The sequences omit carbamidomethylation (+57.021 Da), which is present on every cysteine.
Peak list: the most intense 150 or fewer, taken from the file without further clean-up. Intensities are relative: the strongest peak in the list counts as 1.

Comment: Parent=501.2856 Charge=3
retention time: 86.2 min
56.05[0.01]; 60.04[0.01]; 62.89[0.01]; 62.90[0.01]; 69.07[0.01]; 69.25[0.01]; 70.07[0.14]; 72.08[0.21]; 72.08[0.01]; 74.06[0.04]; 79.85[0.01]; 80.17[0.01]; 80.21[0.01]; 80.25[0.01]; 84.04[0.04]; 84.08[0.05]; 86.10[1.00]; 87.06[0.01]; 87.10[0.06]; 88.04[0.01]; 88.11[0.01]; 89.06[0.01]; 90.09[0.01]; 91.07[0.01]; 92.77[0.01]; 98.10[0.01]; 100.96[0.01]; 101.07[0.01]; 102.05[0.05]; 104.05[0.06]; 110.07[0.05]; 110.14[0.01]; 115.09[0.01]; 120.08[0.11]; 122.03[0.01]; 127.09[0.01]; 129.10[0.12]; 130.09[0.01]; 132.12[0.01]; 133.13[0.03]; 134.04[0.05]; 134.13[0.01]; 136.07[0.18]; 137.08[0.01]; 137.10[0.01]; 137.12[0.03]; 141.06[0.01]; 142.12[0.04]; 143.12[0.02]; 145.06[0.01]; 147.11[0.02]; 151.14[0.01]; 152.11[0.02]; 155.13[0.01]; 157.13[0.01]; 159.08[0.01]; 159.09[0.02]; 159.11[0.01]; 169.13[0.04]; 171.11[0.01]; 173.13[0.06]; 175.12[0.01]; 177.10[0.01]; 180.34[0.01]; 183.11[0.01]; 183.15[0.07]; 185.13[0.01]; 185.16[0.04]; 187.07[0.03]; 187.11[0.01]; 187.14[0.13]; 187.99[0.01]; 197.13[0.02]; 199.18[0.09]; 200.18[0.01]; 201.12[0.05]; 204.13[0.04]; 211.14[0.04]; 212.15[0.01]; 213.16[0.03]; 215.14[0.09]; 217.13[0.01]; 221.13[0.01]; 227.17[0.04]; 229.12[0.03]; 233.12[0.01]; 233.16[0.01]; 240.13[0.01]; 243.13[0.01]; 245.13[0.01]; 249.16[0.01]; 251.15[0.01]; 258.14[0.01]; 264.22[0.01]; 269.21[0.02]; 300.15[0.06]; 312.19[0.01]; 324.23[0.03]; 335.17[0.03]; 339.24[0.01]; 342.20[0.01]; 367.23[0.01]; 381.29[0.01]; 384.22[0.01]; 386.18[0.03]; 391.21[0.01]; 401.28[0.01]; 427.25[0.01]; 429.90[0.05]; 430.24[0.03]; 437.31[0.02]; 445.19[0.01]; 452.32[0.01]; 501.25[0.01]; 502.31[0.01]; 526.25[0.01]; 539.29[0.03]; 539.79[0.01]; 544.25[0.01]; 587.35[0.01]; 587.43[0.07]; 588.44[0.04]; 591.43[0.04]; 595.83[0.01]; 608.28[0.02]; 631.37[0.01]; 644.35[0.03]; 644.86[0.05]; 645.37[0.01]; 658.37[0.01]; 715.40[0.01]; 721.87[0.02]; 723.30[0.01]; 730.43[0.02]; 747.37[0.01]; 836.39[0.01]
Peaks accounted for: 60.04 (immonium S); 70.07 (immonium P); 74.06 (y1 2+); 84.08 (immonium K-NH3); 86.10 (immonium L/I); 87.10 (immonium L/I isotope); 88.04 (immonium D); 104.05 (immonium M); 129.10 (y1-H2O); 130.09 (y1-NH3); 147.11 (y1); 159.09 (immonium W); 183.15 (internal-PL-CO); 187.11 (y2-NH3); 187.14 (a2); 197.13 (b2-H2O); 199.18 (internal-LI-CO); 200.18 (internal-LI-CO isotope); 201.12 (internal-ID-CO); 204.13 (y2); 211.14 (internal-PL); 212.15 (internal-PL isotope); 215.14 (b2); 227.17 (internal-LI); 229.12 (internal-ID); 312.19 (b3); 335.17 (y3); 339.24 (internal-PLK); 342.20 (internal-LID); 429.90 (y11 3+); 430.24 (y11 3+ isotope); 452.32 (internal-PLKL); 539.29 (y9 2+); 539.79 (y9 2+ isotope); 595.83 (y10 2+); 608.28 (y5); 644.35 (y11 2+); 644.86 (y11 2+ isotope); 723.30 (y6); 836.39 (y7)
Assignment: LTPLKLIDSWMGK (high)
PTMs: none
Chemical formula: C70H116N16O18S
Error: -1.6 ppm
Explained intensity: 56%
Protein match: ATP-dependent DNA helicase Q1 (RECQL, P46063)
Residues: 510-522
Protein's organism: Homo sapiens
Observed mass: 1500.835 Da
Order not shown by the fragments: L1-T2, K5-L6, S9-W10

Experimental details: Species: Homo sapiens. The sample: strain: U2OS; material: cells; method: SILAC labelling, Q Exactive. The digesting enzyme was trypsin. Spectra were acquired by HCD fragmentation.